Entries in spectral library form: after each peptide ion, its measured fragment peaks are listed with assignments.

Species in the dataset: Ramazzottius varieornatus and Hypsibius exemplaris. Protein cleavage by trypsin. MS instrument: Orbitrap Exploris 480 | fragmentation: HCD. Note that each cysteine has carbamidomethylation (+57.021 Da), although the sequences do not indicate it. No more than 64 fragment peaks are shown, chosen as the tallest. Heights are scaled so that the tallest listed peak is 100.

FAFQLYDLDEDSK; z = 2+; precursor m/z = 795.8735
165.102 / 15
175.070 / 13
191.118 / 43 a2
219.113 / 53 b2
234.145 / 18 y2
243.415 / 10
276.135 / 52 FQ internal
307.966 / 11
366.180 / 13 b3
470.980 / 12
478.211 / 18 y4
682.402 / 14
706.324 / 17 y6
821.359 / 32 y7
939.716 / 13
984.414 / 100 y8
1097.495 / 98 y9
1204.118 / 13
1208.537 / 42 y10-NH3
1225.567 / 22 y10
1372.643 / 26 y11
Probability correct: 0.99

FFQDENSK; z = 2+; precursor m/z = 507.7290
120.081 / 100 immonium F
129.102 / 3 y1-H2O
130.086 / 1 y1-NH3
147.113 / 2 y1
165.102 / 2
187.108 / 2
234.145 / 4 y2
244.093 / 2 QD internal
267.149 / 36 a2
276.135 / 2 FQ internal
295.144 / 4 b2
331.162 / 2 y3-NH3
348.188 / 5 y3
351.656 / 2 y6-H2O²⁺
371.197 / 3
373.135 / 1 QDE internal
425.683 / 2 y7-NH3²⁺
434.194 / 2 y7²⁺
459.219 / 2 y4-H2O
460.210 / 1
477.231 / 6 y4
487.180 / 1 QDEN internal
557.184 / 2
574.227 / 1
575.228 / 1 y5-NH3
592.257 / 16 y5
685.281 / 2
686.262 / 2
702.306 / 8 y6-H2O
703.291 / 19 y6-NH3
720.315 / 22 y6
741.387 / 3
832.351 / 2
850.368 / 1
867.384 / 15 y7
Probability correct: 0.99

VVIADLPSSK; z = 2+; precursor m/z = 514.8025
136.076 / 20
171.149 / 100 a2
187.109 / 13
199.145 / 46 b2
300.155 / 12 IAD internal
418.230 / 55 y4
531.317 / 17 y5
646.341 / 21 y6
717.381 / 46 y7
725.129 / 10
737.769 / 10
830.464 / 79 y8
929.535 / 12 y9
Probability correct: 0.99

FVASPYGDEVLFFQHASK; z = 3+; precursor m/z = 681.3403
157.097 / 4 SP-CO internal
159.076 / 4 AS internal
171.112 / 2 VA internal
185.092 / 3 SP internal
209.103 / 4 HA internal
219.149 / 100 a2
233.129 / 19 PY-CO internal
234.148 / 5 y2
238.119 / 4
247.144 / 40 b2
258.145 / 2 VAS internal
261.124 / 8 PY internal
305.181 / 7 y3
318.140 / 4
318.184 / 8 b3
348.157 / 2 SPY internal
405.214 / 3 b4
432.724 / 2 y7²⁺
433.172 / 14 PYGD internal
442.242 / 13 y4
520.207 / 2
546.609 / 2
553.277 / 3 y5-NH3
562.213 / 9 PYGDE internal
570.302 / 7 y5
571.294 / 2
631.297 / 2
633.284 / 3
661.285 / 8 PYGDEV internal
673.321 / 3
689.345 / 5 y12²⁺
703.330 / 2
717.369 / 18 y6
720.291 / 3
744.388 / 2
746.366 / 2
746.854 / 2
748.320 / 2
770.874 / 6 y13²⁺
774.362 / 5
775.375 / 2
801.346 / 2
810.391 / 3 y14-H2O²⁺
819.401 / 33 y14²⁺
853.914 / 2 y15-H2O²⁺
854.419 / 3 y15-H2O²⁺ 13C
862.919 / 7 y15²⁺
863.417 / 9 y15²⁺ 13C
864.437 / 26 y7
889.933 / 2 y16-NH3²⁺
898.442 / 4 y16²⁺
921.440 / 3
966.422 / 2 b9
977.521 / 27 y8
1076.589 / 10 y9
1144.547 / 2
1205.635 / 7 y10
1320.665 / 5 y11
1333.635 / 2
1377.683 / 20 y12
1379.668 / 5
1540.736 / 8 y13
1637.792 / 2 y14
1638.810 / 3
Probability correct: 0.99

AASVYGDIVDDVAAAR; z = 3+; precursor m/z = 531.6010
155.308 / 6
157.389 / 6
159.114 / 7 SV-CO internal
175.119 / 16 y1
187.107 / 8 SV internal
212.102 / 12 b3-H2O
230.115 / 7 b3
237.738 / 6
239.593 / 6
246.159 / 6 y2
301.189 / 6
311.172 / 16 b4-H2O
317.194 / 25 y3
330.130 / 11 VDD internal
336.118 / 20 YGD internal
388.230 / 83 y4
487.298 / 32 y5
602.326 / 29 y6
664.292 / 10 b7
717.353 / 100 y7
759.367 / 12 b8-H2O
777.370 / 10 b8
816.408 / 26 y8
1101.543 / 7 y11
Probability correct: 0.99

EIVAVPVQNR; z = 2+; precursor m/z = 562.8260
136.076 / 2
143.118 / 3 VA-CO internal
160.476 / 1
171.112 / 8 VA internal
175.119 / 3 y1
197.129 / 5 VP internal
201.088 / 2
215.139 / 36 a2
225.124 / 4 b2-H2O
225.157 / 2
229.119 / 2
243.134 / 20 b2
270.182 / 2 VAV internal
296.197 / 4 VPV internal
300.156 / 4
307.174 / 11 y5²⁺
324.192 / 23 b3-H2O
342.203 / 12 b3
356.706 / 2 y6²⁺
385.247 / 2 a4
395.229 / 11 b4-H2O
399.226 / 3
413.240 / 14 b4
414.238 / 2
417.219 / 2 y3
596.317 / 4 y5-NH3
613.243 / 2
613.342 / 100 y5
656.346 / 1
705.356 / 2
712.413 / 20 y6
783.447 / 31 y7
882.516 / 26 y8
925.451 / 2
Probability correct: 0.99